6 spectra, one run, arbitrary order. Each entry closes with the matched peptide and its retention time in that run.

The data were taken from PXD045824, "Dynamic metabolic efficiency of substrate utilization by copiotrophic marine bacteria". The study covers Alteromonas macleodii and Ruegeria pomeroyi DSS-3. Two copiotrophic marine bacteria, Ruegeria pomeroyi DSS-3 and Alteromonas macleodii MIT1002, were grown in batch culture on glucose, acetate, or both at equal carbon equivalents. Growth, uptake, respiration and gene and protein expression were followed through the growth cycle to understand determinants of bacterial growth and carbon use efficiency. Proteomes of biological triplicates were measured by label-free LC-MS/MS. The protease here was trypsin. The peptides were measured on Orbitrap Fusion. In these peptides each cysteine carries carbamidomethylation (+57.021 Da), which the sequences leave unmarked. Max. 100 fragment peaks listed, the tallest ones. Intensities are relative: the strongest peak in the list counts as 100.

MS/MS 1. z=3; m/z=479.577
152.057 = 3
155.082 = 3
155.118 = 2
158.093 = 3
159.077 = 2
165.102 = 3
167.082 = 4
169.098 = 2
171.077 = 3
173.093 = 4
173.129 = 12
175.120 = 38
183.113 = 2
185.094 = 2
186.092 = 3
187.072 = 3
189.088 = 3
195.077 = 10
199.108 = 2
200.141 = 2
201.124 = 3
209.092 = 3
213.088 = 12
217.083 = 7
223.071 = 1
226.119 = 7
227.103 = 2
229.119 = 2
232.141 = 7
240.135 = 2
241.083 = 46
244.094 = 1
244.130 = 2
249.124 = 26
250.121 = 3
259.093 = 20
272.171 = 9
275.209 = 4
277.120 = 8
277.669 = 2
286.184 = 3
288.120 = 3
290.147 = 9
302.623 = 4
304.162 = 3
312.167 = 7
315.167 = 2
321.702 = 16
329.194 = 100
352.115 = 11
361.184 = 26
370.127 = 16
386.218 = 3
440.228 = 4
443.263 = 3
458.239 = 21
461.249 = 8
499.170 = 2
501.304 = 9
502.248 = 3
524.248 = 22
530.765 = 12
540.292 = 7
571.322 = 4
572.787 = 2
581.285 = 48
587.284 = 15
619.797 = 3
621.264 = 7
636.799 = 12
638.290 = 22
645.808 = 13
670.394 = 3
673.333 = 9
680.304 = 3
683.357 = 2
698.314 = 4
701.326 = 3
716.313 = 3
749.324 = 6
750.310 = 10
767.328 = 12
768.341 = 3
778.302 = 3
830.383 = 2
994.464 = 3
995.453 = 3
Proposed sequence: AKDKGAVENYADR (prob. 99%)
Interpreted peaks: 175.120 is y(1), 290.147 is y(2), 361.184 is y(3), 524.248 is y(4), 638.290 is y(5), 767.328 is y(6), 994.464 is y(9), 200.141 is b(2), 315.167 is b(3), 443.263 is b(4), 571.322 is b(6), 670.394 is b(7), 158.093 is y(1)-NH3, 621.264 is y(5)-NH3, 749.324 is y(6)-H2O, 750.310 is y(6)-NH3, 183.113 is b(2)-NH3
Recorded at 35.1 min

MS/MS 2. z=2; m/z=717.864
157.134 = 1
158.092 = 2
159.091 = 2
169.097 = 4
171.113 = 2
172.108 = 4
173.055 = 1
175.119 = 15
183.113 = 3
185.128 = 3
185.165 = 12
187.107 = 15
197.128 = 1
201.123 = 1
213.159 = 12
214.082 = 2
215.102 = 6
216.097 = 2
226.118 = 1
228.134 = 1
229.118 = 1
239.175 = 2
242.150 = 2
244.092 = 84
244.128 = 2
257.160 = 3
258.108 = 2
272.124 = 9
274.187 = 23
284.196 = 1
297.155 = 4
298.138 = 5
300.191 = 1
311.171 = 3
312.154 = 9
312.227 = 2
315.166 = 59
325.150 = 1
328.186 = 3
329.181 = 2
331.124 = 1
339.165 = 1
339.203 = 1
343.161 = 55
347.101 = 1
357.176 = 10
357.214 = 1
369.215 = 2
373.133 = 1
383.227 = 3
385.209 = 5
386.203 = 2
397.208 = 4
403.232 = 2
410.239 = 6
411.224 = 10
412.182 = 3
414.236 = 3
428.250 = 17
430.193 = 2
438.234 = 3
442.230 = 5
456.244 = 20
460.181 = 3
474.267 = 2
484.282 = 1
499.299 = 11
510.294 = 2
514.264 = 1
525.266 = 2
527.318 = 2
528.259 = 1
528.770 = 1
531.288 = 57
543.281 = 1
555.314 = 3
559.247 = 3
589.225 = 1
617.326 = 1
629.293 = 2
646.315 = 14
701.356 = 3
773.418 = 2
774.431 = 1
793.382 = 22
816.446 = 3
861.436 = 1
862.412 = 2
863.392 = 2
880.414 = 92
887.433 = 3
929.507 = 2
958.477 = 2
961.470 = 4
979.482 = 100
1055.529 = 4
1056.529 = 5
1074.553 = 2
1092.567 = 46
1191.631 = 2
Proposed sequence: AGDVIVSFDGAEVR (prob. 99%)
Interpreted peaks: 175.119 is y(1), 274.187 is y(2), 403.232 is y(3), 474.267 is y(4), 531.288 is y(5), 646.315 is y(6), 793.382 is y(7), 880.414 is y(8), 979.482 is y(9), 1092.567 is y(10), 1191.631 is y(11), 244.092 is b(3), 343.161 is b(4), 456.244 is b(5), 555.314 is b(6), 158.092 is y(1)-NH3, 257.160 is y(2)-NH3, 386.203 is y(3)-NH3, 514.264 is y(5)-NH3, 629.293 is y(6)-NH3, 862.412 is y(8)-H2O, 863.392 is y(8)-NH3, 1074.553 is y(10)-H2O, 325.150 is b(4)-H2O, 438.234 is b(5)-H2O, 216.097 is a(3), 315.166 is a(4), 428.250 is a(5), 527.318 is a(6), 169.097 is internal-VS-H2O, 173.055 is internal-GD, 185.165 is internal-VI-CO, 187.107 is internal-VS, 201.123 is internal-EV-CO, 213.159 is internal-VI, 215.102 is internal-DV, 229.118 is internal-EV, 258.108 is internal-GAE, 272.124 is internal-GDV, 300.191 is internal-IVS, 312.227 is internal-VIV, 328.186 is internal-DVI, 357.176 is internal-GAEV, 373.133 is internal-DGAE, 385.209 is internal-GDVI
Recorded at 90.4 min

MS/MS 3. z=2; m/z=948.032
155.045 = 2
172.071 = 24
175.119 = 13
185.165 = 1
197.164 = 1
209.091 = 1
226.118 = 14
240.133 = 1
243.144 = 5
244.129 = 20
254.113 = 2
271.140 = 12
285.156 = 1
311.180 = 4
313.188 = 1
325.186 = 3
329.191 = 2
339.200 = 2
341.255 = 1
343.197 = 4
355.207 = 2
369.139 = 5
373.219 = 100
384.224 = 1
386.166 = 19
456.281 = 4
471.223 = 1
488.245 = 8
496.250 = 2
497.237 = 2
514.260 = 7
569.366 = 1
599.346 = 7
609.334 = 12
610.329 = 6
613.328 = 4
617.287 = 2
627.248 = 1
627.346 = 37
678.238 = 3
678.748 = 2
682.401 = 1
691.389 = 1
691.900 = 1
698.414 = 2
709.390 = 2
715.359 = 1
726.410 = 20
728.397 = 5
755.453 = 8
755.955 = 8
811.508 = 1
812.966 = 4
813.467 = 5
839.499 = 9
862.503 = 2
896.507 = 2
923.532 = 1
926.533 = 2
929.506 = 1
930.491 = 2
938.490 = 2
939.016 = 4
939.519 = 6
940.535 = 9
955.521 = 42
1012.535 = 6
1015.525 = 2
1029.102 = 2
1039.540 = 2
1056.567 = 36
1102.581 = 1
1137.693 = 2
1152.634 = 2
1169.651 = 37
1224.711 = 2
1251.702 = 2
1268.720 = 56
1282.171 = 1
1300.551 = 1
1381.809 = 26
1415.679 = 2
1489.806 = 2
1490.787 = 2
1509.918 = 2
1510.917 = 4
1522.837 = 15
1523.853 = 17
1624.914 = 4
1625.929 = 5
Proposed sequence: GNVDKIVLTPIKEDPTR (prob. 99%)
Interpreted peaks: 175.119 is y(1), 373.219 is y(3), 488.245 is y(4), 617.287 is y(5), 955.521 is y(8), 1056.567 is y(9), 1169.651 is y(10), 1268.720 is y(11), 1381.809 is y(12), 755.453 is y(13)++, 1624.914 is y(14), 812.966 is y(14)++, 862.503 is y(15)++, 172.071 is b(2), 271.140 is b(3), 386.166 is b(4), 514.260 is b(5), 627.346 is b(6), 726.410 is b(7), 839.499 is b(8), 1522.837 is b(14), 355.207 is y(3)-H2O, 471.223 is y(4)-NH3, 938.490 is y(8)-NH3, 1039.540 is y(9)-NH3, 1152.634 is y(10)-NH3, 1251.702 is y(11)-NH3, 682.401 is y(12)-H2O++, 155.045 is b(2)-NH3, 254.113 is b(3)-NH3, 369.139 is b(4)-NH3, 496.250 is b(5)-H2O, 497.237 is b(5)-NH3, 609.334 is b(6)-H2O, 709.390 is b(7)-NH3, 243.144 is a(3), 599.346 is a(6), 698.414 is a(7), 811.508 is a(8), 939.519 is precursor-NH3++, 244.129 is internal-DK, 341.255 is internal-KIV, 343.197 is internal-VDK, 456.281 is internal-VDKI, 755.955 is y(13)++ isotope, 813.467 is y(14)++ isotope, 1523.853 is b(14) isotope, 1625.929 is y(14) isotope
Recorded at 71.7 min

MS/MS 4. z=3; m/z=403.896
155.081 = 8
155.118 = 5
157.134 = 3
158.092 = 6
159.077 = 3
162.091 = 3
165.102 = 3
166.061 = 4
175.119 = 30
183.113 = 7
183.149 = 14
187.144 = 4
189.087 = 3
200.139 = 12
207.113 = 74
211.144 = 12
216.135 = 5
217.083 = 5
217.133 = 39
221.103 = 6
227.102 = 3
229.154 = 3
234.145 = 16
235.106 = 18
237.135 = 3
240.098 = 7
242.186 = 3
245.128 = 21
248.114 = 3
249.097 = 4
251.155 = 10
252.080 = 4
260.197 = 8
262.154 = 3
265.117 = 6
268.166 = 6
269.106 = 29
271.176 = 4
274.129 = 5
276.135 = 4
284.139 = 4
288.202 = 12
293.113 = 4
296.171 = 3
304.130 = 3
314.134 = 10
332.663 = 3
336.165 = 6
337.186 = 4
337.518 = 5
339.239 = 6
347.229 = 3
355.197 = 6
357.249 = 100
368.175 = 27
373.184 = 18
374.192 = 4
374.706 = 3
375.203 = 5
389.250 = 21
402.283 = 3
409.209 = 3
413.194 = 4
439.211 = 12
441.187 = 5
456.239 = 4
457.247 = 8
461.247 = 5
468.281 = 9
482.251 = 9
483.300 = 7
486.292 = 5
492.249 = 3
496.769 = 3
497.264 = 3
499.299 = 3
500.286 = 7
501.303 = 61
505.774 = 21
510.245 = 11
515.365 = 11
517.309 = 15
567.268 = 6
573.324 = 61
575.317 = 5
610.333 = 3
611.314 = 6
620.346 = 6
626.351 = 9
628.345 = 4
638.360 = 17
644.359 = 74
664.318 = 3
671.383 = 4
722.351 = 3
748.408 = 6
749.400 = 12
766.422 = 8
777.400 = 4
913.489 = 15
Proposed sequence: AKPFQHPGLSK (prob. 99%)
Interpreted peaks: 234.145 is y(2), 347.229 is y(3), 501.303 is y(5), 251.155 is y(5)++, 638.360 is y(6), 766.422 is y(7), 913.489 is y(8), 457.247 is y(8)++, 505.774 is y(9)++, 337.518 is y(9)+++, 200.139 is b(2), 216.135 is y(2)-H2O, 620.346 is y(6)-H2O, 748.408 is y(7)-H2O, 749.400 is y(7)-NH3, 374.706 is y(7)-H2O++, 375.203 is y(7)-NH3++, 496.769 is y(9)-H2O++, 497.264 is y(9)-NH3++, 183.113 is b(2)-NH3, 268.166 is internal-PGL, 355.197 is internal-PGLS, 373.184 is internal-PFQ, 413.194 is internal-FQH, 510.245 is internal-PFQH, 664.318 is internal-PFQHPG
Recorded at 38.8 min

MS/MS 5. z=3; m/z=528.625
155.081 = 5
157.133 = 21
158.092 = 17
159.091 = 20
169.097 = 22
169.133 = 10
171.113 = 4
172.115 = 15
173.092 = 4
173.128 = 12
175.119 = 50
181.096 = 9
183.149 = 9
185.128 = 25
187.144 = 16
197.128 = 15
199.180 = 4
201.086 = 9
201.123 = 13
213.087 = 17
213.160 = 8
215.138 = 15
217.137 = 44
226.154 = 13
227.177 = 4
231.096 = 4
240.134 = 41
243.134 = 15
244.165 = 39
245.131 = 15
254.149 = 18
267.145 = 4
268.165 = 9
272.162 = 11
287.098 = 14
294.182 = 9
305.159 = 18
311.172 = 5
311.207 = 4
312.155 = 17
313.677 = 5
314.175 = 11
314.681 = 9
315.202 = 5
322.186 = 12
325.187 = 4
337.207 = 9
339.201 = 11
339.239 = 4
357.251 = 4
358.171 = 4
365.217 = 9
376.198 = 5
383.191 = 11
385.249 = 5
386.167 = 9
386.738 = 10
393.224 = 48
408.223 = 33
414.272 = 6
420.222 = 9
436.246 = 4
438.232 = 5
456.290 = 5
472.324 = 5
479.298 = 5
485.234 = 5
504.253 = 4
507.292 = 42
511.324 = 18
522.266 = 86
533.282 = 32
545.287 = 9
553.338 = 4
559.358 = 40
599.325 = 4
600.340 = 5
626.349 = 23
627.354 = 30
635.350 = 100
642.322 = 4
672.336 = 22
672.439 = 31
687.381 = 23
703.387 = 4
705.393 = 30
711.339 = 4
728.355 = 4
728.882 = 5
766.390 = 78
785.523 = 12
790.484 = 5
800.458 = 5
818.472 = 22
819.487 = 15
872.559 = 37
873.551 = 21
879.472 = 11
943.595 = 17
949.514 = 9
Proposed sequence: VPAPAAPTIMLEAFR (prob. 99%)
Interpreted peaks: 175.119 is y(1), 322.186 is y(2), 393.224 is y(3), 522.266 is y(4), 635.350 is y(5), 766.390 is y(6), 879.472 is y(7), 197.128 is b(2), 268.165 is b(3), 365.217 is b(4), 507.292 is b(6), 705.393 is b(8), 818.472 is b(9), 949.514 is b(10), 158.092 is y(1)-NH3, 305.159 is y(2)-NH3, 376.198 is y(3)-NH3, 504.253 is y(4)-H2O, 687.381 is b(8)-H2O, 800.458 is b(9)-H2O, 169.133 is a(2), 479.298 is a(6), 790.484 is a(9), 240.134 is internal-APA, 311.172 is internal-APAA, 408.223 is internal-PAPAA, 438.232 is internal-PAAPT
Probably co-isolated: IASLLSIIAR (2+), giving 185.128 is b(2), 272.162 is b(3), 472.324 is y(4), 559.358 is y(5), 672.439 is y(6), 785.523 is y(7), 872.559 is y(8), 943.595 is y(9)
Recorded at 119.9 min

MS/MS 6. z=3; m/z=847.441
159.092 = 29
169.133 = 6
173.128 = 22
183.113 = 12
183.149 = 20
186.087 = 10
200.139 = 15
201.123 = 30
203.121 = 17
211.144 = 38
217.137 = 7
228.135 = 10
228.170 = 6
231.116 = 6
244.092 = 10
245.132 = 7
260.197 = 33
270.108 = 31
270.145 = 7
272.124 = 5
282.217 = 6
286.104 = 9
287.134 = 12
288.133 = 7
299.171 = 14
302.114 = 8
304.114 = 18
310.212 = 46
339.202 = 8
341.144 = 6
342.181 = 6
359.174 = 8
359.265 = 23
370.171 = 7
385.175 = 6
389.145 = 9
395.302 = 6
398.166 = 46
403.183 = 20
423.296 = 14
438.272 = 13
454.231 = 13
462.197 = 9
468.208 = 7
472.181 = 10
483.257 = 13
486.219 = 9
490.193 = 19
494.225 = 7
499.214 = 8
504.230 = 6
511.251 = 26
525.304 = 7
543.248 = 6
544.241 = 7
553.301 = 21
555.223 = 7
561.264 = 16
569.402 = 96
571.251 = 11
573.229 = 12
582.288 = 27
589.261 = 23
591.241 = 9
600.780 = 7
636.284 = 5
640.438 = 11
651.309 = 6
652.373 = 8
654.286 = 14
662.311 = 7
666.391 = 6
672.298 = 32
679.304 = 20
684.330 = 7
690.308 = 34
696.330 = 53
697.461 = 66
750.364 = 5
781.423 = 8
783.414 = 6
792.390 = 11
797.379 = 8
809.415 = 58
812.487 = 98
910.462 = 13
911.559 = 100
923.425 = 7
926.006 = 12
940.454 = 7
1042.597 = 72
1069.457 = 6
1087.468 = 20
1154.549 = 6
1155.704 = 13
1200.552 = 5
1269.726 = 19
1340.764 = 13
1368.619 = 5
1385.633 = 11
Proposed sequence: VTSDWTPGDQLANLMVDGAPLVLK (prob. 99%)
Interpreted peaks: 260.197 is y(2), 359.265 is y(3), 569.402 is y(5), 640.438 is y(6), 697.461 is y(7), 812.487 is y(8), 911.559 is y(9), 1042.597 is y(10), 1269.726 is y(12), 1340.764 is y(13), 926.006 is y(18)++, 201.123 is b(2), 403.183 is b(4), 589.261 is b(5), 690.308 is b(6), 1087.468 is b(10), 1200.552 is b(11), 1385.633 is b(13), 183.113 is b(2)-H2O, 270.145 is b(3)-H2O, 385.175 is b(4)-H2O, 571.251 is b(5)-H2O, 672.298 is b(6)-H2O, 1069.457 is b(10)-H2O, 173.128 is a(2), 561.264 is a(5), 662.311 is a(6), 183.149 is internal-PL-CO, 186.087 is internal-AN, 200.139 is internal-NL-CO, 203.121 is internal-MV-CO, 211.144 is internal-PL, 217.137 is internal-LM-CO, 228.135 is internal-NL, 231.116 is internal-MV, 244.092 is internal-DQ, 245.132 is internal-LM, 270.108 is internal-PGD, 272.124 is internal-VDG, 286.104 is internal-TSD-H2O, 288.133 is internal-WT, 299.171 is internal-LAN, 302.114 is internal-DW, 304.114 is internal-TSD, 310.212 is internal-PLV, 339.202 is internal-GAPL, 341.144 is internal-DGAP, 359.174 is internal-NLM, 389.145 is internal-SDW, 398.166 is internal-PGDQ, 423.296 is internal-PLVL, 490.193 is internal-TSDW, 511.251 is internal-PGDQL, 582.288 is internal-PGDQLA, 159.092 is Imm-W
Recorded at 138.8 min